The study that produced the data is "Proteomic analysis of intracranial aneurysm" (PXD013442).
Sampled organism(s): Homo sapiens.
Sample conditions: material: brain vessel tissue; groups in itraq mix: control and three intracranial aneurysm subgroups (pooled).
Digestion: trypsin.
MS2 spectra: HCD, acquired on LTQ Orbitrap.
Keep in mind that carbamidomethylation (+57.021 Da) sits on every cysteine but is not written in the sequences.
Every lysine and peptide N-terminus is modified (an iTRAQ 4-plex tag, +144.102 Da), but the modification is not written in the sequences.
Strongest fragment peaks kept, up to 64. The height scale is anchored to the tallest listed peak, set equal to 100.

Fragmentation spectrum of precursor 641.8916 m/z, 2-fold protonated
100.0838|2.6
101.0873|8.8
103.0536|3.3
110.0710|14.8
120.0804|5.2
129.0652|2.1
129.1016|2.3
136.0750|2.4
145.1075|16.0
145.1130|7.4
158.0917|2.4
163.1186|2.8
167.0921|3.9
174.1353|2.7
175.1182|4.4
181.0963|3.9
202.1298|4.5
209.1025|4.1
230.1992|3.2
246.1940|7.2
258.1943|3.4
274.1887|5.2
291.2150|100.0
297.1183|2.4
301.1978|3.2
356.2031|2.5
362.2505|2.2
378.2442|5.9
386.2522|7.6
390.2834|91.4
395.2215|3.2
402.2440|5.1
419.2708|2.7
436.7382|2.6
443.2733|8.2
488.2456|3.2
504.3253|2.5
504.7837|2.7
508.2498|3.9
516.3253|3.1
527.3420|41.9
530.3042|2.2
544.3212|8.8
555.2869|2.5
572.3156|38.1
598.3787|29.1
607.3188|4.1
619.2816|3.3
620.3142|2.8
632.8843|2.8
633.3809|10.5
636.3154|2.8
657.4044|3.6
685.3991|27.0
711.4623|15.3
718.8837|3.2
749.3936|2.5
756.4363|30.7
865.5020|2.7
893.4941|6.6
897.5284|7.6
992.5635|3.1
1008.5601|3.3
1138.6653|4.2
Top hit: LQGEIAHVK
Estimated confidence: 0.99
Molecular formula: C52[13C]6H99N15[15N]2O15
Intensity explained: 79%
Cleavages seen: 8 of 8
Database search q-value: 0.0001
Measured neutral mass: 1281.769 Da
Labelled peaks:
100.0838|2.6 "?"
101.0873|8.8 "?"
103.0536|3.3 "?"
110.0710|14.8 "imm H"
120.0804|5.2 "?"
129.0652|2.1 "?"
129.1016|2.3 "?"
136.0750|2.4 "?"
145.1075|16.0 "tag ion"
145.1130|7.4 "?"
158.0917|2.4 "?"
163.1186|2.8 "?"
167.0921|3.9 "?"
174.1353|2.7 "?"
175.1182|4.4 "?"
181.0963|3.9 "?"
202.1298|4.5 "?"
209.1025|4.1 "internal AH"
230.1992|3.2 "a1"
246.1940|7.2 "?"
258.1943|3.4 "b1"
274.1887|5.2 "y1-NH3"
291.2150|100.0 "y1"
297.1183|2.4 "?"
301.1978|3.2 "?"
356.2031|2.5 "?"
362.2505|2.2 "?"
378.2442|5.9 "?"
386.2522|7.6 "b2"
390.2834|91.4 "y2"
395.2215|3.2 "?"
402.2440|5.1 "?"
419.2708|2.7 "?"
436.7382|2.6 "?"
443.2733|8.2 "b3"
488.2456|3.2 "?"
504.3253|2.5 "?"
504.7837|2.7 "y8-NH3++"
508.2498|3.9 "?"
516.3253|3.1 "?"
527.3420|41.9 "y3"
530.3042|2.2 "?"
544.3212|8.8 "a4"
555.2869|2.5 "b4-NH3"
572.3156|38.1 "b4"
598.3787|29.1 "y4"
607.3188|4.1 "?"
619.2816|3.3 "?"
620.3142|2.8 "?"
632.8843|2.8 "parent-H2O++"
633.3809|10.5 "parent-NH3++"
636.3154|2.8 "?"
657.4044|3.6 "a5"
685.3991|27.0 "b5"
711.4623|15.3 "y5"
718.8837|3.2 "?"
749.3936|2.5 "?"
756.4363|30.7 "b6"
865.5020|2.7 "a7"
893.4941|6.6 "b7"
897.5284|7.6 "y7"
992.5635|3.1 "b8"
1008.5601|3.3 "y8-NH3"
1138.6653|4.2 "?"